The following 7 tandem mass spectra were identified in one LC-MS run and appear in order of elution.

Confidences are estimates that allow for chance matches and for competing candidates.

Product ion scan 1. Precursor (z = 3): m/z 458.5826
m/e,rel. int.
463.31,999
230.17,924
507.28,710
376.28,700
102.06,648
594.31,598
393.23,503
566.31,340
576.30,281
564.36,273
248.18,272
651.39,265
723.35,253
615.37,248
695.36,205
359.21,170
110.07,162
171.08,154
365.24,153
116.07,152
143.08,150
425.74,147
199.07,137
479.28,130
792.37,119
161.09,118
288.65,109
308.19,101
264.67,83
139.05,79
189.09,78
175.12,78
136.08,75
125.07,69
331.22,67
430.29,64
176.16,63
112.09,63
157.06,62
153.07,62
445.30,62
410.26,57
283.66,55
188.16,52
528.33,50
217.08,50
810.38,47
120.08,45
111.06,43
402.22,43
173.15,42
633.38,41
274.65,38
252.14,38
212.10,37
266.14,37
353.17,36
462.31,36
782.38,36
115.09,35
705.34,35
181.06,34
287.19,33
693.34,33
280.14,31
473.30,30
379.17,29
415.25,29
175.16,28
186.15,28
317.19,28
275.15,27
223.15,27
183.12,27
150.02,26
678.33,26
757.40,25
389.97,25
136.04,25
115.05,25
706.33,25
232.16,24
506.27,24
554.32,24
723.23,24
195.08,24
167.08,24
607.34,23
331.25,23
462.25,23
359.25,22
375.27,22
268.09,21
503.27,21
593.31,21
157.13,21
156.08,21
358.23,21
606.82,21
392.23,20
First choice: (tmt)-YNSESTSK(tmt) (confidence 0.99)
Cleavages seen: 7 of 7; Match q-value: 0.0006; Protein's organism: Canis lupus
Peak annotations: Imm-E (102.06), Imm-Y (136.08), internal-ST-28 (161.09), internal-ST-18 (171.08), internal-ST (189.09), internal-SE-18 (199.07), internal-SE (217.08), y2-18^2 (223.15), cleaved tag (230.17), y2^2 (232.16), y4-18^2 (317.19), y1-17 (359.25), a1 (365.24), y1 (376.28), b1 (393.23), y2-18 (445.30), y2 (463.31), a2 (479.28), b2 (507.28), y3 (564.36), a3 (566.31), b3-18 (576.30), b3 (594.31), y4-18 (633.38), y4 (651.39), a4 (695.36), b4-18 (705.34), b4 (723.35), a5 (782.38), b5-18 (792.37), b5 (810.38)

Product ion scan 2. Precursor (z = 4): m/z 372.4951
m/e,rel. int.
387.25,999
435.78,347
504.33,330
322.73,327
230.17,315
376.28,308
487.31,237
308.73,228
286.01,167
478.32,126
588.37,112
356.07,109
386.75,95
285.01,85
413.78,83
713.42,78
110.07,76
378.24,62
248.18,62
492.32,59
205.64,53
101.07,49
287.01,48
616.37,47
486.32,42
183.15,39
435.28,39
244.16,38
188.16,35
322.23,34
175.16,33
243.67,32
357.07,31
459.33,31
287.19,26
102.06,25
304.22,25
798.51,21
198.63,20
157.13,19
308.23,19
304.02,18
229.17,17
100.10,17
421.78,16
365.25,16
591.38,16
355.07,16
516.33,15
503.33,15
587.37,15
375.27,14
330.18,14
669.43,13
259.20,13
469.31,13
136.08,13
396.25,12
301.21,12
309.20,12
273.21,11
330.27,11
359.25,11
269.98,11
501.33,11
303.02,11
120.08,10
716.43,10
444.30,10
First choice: (tmt)-GK(tmt)EPIQK(tmt) (confidence 0.99)
Cleavages seen: 6 of 6; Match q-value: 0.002
Peak annotations: Imm-Q (101.07), Imm-E (102.06), cleaved tag (230.17), y2-17^2 (244.16), a1 (259.20), b1 (287.19), b2^2 (322.73), y1-17 (359.25), y1 (376.28), b3-18^2 (378.24), b3^2 (387.25), b4^2 (435.78), y2-18 (486.32), y2-17 (487.31), b5^2 (492.32), y2 (504.33)

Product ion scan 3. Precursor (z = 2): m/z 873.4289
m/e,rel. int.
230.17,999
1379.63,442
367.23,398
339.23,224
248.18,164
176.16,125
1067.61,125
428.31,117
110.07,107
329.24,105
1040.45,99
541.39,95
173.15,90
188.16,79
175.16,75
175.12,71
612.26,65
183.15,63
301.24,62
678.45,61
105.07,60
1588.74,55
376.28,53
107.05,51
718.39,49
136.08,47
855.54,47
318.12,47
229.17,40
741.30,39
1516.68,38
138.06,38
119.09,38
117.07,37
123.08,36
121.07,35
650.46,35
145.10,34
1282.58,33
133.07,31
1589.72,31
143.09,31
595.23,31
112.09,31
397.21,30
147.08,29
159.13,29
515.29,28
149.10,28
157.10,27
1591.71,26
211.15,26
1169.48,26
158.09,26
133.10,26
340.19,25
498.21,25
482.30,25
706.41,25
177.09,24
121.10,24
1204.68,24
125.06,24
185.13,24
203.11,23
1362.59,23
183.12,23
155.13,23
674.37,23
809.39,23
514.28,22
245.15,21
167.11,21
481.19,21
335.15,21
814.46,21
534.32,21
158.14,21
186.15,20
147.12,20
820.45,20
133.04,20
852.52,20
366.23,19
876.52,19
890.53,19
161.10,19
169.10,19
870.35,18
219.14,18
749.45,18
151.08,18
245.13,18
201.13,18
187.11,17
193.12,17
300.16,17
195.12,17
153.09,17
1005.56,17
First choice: (tmt)-HPLEGLEENYC(cam)R (confidence 0.99)
Cleavages seen: 10 of 11; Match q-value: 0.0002
Peak annotations: Imm-H (110.07), Imm-R-17 (112.09), Imm-C(cam) (133.04), Imm-Y (136.08), y1-17 (158.09), y1 (175.12), cleaved tag (230.17), internal-LEG (300.16), y2-17 (318.12), y2 (335.15), a1 (339.23), internal-PLE (340.19), b1 (367.23), internal-PLEG (397.21), y3-17 (481.19), y3 (498.21), y4-17 (595.23), y4 (612.26), b4 (706.41), y5 (741.30), y6 (870.35), b6 (876.52), b7 (1005.56), y8 (1040.45), y9 (1169.48), y10 (1282.58), y11-17 (1362.59), y11 (1379.63)

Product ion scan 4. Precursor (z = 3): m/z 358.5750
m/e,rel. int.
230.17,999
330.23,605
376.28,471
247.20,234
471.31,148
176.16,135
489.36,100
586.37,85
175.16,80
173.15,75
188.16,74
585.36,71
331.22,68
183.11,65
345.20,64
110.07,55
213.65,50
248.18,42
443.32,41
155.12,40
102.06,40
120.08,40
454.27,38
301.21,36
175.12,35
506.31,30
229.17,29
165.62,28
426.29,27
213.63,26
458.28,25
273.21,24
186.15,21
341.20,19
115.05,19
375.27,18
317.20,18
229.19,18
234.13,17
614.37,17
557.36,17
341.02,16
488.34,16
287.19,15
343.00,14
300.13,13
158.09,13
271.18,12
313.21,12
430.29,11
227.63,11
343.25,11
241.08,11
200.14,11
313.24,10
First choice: (tmt)-AGLGGLK(tmt) (confidence 0.85)
Cleavages seen: 4 of 6; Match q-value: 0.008; Protein's organism: Canis lupus
Peak annotations: cleaved tag (230.17), a1 (273.21), b1 (301.21), a2 (330.23), y1 (376.28), a3 (443.32), b3 (471.31), y2 (489.36), a5 (557.36), b5 (585.36), y4-17 (586.37)

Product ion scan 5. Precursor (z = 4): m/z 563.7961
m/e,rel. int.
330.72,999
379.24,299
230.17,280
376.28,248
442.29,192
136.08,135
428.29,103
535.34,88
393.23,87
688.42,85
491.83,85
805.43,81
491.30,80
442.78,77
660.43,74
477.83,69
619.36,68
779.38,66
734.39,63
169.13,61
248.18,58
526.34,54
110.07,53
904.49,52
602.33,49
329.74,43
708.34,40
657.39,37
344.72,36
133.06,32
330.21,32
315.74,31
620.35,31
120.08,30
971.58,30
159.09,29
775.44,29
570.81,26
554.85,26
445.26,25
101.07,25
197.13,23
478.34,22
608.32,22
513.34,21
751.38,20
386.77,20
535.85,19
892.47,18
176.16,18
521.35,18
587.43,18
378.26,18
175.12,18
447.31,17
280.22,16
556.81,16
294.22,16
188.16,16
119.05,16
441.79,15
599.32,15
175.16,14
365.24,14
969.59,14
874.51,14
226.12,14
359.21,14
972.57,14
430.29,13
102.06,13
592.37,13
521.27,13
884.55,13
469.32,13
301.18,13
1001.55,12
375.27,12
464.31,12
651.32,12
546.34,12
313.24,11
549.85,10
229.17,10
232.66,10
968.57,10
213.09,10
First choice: (tmt)-EYEGAIYPDNTIGSHK(tmt) (confidence 0.90)
Cleavages seen: 9 of 15; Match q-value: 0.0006
Peak annotations: Imm-E (102.06), Imm-H (110.07), Imm-Y (136.08), cleaved tag (230.17), b1 (359.21), y1 (376.28), y2 (513.34), y9^2 (599.32), b3 (651.32), y4 (657.39), b4 (708.34), a5 (751.38), b5 (779.38), b6 (892.47)

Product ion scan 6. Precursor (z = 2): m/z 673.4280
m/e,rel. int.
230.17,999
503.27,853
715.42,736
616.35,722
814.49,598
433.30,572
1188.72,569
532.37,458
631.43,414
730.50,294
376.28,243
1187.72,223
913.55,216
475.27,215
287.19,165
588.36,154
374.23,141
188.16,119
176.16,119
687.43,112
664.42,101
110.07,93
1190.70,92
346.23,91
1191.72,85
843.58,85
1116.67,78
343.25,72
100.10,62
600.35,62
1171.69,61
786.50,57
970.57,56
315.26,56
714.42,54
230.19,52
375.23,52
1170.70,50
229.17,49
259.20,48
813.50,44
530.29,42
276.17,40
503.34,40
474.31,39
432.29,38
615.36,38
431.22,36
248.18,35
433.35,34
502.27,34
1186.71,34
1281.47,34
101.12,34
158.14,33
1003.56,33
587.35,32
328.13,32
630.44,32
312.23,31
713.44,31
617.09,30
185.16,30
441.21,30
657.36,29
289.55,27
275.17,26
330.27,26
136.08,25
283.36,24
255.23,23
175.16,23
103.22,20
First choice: (tmt)-GSEIVVVGK(tmt) (confidence 0.99)
Cleavages seen: 8 of 8; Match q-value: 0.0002; Protein's organism: Canis lupus
Peak annotations: cleaved tag (230.17), a1 (259.20), b1 (287.19), internal-IVV (312.23), a2 (346.23), b2 (374.23), y1 (376.28), y2 (433.30), a3 (475.27), b3 (503.27), y3 (532.37), a4 (588.36), b4 (616.35), y4 (631.43), precursor-18^2 (664.42), b5 (715.42), y5 (730.50), b6 (814.49), y6 (843.58), b7 (913.55), b8 (970.57)

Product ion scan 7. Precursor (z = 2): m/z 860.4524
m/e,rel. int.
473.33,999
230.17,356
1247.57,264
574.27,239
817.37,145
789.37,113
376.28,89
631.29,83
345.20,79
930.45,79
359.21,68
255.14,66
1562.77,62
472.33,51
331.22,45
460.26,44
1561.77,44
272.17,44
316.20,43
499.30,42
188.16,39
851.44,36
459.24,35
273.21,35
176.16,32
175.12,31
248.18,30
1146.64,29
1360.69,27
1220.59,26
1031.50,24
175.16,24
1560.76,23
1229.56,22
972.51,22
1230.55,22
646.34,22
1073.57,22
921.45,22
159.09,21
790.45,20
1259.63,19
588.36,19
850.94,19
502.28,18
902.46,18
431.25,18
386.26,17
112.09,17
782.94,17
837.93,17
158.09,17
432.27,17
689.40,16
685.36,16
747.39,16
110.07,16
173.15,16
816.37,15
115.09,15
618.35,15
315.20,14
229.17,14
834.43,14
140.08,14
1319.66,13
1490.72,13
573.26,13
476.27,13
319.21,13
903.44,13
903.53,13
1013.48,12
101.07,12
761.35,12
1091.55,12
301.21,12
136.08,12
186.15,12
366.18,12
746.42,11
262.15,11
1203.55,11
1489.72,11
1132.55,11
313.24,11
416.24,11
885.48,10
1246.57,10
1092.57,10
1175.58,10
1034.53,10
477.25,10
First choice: (tmt)-DNDGWITTDPK(tmt) (confidence 0.99)
Cleavages seen: 10 of 10; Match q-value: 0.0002
Peak annotations: Imm-W (159.09), cleaved tag (230.17), b1 (345.20), y1 (376.28), a2 (431.25), b2 (459.24), y2 (473.33), b3 (574.27), y3 (588.36), b4 (631.29), y4 (689.40), a5 (789.37), y5 (790.45), b5 (817.37), precursor-18^2 (851.44), a6 (902.46), y6 (903.53), b6 (930.45), b7-18 (1013.48), b7 (1031.50), b8 (1132.55), y8 (1146.64), b9-18 (1229.56), b9-17 (1230.55), b9 (1247.57)

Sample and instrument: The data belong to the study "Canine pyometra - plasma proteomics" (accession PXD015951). In terms of species, the sample is from Canis lupus familiaris. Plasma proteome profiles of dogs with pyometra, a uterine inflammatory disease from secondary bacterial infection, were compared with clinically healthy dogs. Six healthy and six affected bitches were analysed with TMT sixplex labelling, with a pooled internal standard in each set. The sample: material: blood plasma. Protein digestion was performed with trypsin. What were the spectra measured on? Q Exactive Plus.